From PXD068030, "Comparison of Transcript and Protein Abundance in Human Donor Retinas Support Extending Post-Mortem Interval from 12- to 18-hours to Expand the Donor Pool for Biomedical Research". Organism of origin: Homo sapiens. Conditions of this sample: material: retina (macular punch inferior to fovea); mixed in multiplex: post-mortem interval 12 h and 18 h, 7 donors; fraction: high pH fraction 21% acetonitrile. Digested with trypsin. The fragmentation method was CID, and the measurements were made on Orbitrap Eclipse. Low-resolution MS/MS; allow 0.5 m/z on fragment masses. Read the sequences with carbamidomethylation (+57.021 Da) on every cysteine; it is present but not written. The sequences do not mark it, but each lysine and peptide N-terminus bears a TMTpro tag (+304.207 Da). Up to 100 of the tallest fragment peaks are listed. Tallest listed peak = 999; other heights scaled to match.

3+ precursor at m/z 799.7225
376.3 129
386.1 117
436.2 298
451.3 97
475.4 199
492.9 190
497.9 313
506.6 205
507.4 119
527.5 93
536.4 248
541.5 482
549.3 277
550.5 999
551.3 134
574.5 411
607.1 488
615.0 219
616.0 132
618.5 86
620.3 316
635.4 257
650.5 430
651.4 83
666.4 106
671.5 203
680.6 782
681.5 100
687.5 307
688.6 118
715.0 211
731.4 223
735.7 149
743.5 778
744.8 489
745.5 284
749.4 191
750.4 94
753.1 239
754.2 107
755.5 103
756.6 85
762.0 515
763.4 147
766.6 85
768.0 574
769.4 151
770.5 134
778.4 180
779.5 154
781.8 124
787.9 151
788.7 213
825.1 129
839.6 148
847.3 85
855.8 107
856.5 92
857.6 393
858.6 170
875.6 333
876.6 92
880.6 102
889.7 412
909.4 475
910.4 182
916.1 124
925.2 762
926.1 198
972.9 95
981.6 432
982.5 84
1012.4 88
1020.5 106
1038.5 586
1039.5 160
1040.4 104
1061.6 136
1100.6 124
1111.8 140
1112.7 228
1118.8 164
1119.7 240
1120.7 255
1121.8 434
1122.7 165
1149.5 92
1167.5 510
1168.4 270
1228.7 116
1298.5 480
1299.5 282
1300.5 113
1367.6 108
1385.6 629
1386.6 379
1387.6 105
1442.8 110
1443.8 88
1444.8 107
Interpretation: AVVLTSHSMEECEALCTR [secure]
Mass error: -0.1 ppm
Share of listed intensity explained: 55%
Bonds covered: 15 of 17
From protein: Retinal-specific phospholipid-transporting ATPase ABCA4 (ABCA4, P78363)
Precursor neutral mass: 2396.146 Da
Stretches of unproven order: T5-S6, T17-R18
Assignments:
- 376.3: b1
- 436.2: y3
- 475.4: b2
- 549.3: y4
- 550.5: b8^2
- 574.5: b3
- 607.1: b9-H2O^2
- 620.3: y5
- 671.5: b10-H2O^2
- 680.6: b10^2
- 687.5: b4
- 688.6: b4 13C
- 731.4: y6-H2O
- 744.8: b11^2
- 749.4: y6
- 750.4: y6 13C
- 762.0: y12^2
- 825.1: b12^2
- 855.8: y14^2
- 857.6: b6-H2O
- 858.6: b6-H2O 13C
- 875.6: b6
- 876.6: b6 13C
- 880.6: b13-H2O^2
- 889.7: b13^2
- 909.4: y7
- 910.4: y7 13C
- 916.1: b14-H2O^2
- 925.2: b14^2
- 981.6: b15^2
- 1038.5: y8
- 1039.5: y8 13C
- 1061.6: b16^2
- 1167.5: y9
- 1168.4: y9 13C
- 1298.5: y10
- 1299.5: y10 13C
- 1385.6: y11
- 1386.6: y11 13C